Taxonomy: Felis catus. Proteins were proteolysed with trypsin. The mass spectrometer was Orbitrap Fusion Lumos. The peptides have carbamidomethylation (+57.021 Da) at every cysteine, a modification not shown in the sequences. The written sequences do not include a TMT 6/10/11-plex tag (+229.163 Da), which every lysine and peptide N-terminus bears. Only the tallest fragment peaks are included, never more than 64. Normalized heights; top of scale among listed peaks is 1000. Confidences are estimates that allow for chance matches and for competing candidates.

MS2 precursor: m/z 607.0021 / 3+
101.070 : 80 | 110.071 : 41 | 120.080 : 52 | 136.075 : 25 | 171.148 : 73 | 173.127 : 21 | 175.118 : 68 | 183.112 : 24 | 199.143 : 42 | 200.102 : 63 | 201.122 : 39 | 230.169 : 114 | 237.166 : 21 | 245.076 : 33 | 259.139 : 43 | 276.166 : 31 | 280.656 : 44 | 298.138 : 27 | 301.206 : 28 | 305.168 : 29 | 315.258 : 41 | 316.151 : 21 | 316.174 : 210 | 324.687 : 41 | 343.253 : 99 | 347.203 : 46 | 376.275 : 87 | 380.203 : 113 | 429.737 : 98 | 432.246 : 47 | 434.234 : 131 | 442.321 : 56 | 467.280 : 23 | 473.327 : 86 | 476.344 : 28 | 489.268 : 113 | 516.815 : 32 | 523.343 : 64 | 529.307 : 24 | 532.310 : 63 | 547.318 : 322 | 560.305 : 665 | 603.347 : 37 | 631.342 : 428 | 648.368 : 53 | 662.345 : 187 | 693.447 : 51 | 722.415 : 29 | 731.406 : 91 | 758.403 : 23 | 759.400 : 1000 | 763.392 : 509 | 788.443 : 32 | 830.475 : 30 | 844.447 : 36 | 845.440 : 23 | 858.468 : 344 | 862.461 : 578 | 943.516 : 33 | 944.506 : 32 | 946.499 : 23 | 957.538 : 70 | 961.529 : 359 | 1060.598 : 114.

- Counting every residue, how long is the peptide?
  A total of 16 residues.

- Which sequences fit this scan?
  AMGAAQVVVTDLSATR [confident]

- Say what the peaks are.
  175.118 is y1 | 276.166 is y2 | 347.203 is y3 | 434.234 is y4 | 547.318 is y5 | 662.345 is y6 | 763.392 is y7 | 862.461 is y8 | 961.529 is y9 | 1060.598 is y10 | 301.206 is b1 | 432.246 is b2 | 489.268 is b3 | 560.305 is b4 | 631.342 is b5 | 759.400 is b6 | 858.468 is b7 | 957.538 is b8 | 259.139 is y2-NH3 | 529.307 is y5-H2O | 844.447 is y8-H2O | 845.440 is y8-NH3 | 943.516 is y9-H2O | 944.506 is y9-NH3 | 532.310 is a4 | 603.347 is a5 | 731.406 is a6 | 830.475 is a7 | 171.148 is int(VV-CO) | 173.127 is int(VT-CO) | 183.112 is int(VT-H2O) | 199.143 is int(VV) | 200.102 is int(AQ) | 201.122 is int(VT) | 298.138 is int(VTD-H2O) | 316.151 is int(VTD) | 101.070 is Imm-Q | 230.169 is cleaved tag

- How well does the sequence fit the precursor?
  m/z calculated: 607.0030. Resulting error: -1.5 ppm.